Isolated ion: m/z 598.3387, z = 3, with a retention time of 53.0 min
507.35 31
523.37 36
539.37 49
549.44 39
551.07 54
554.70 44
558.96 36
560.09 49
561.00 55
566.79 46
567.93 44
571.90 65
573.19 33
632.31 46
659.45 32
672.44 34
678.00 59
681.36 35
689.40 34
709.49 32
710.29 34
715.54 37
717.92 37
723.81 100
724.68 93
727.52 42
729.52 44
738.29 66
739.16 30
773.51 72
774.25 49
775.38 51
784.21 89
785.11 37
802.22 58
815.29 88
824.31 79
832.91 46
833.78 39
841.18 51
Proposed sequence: LLLNELRDRGHEVTK
ID confidence: 99%
Modified residues: none
Calculated mass: 1791.9955 Da
Mass error: -0.7 ppm
Cleavages seen: 5 of 14
From protein: Lysine biosynthesis protein LysX (lysX, A0A558G954)
Organism: Haloferax volcanii
Assignments: y9^2 549.44 | y12^2 727.52 | y13^2 784.21 | b11^2 659.45 | b13^2 773.51

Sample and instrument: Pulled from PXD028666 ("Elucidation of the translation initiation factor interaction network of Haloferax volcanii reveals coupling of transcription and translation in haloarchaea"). In terms of species, the sample is from Haloferax volcanii. Sample conditions: material: cytoplasmic extract, nickel affinity eluate; extract: His6-tag co-affinity isolation, tryptic digest. Cleaved with trypsin. The instrument was LTQ Orbitrap Velos, and the fragmentation method was CID. Fragment masses are of low resolution, good to about 0.5 m/z.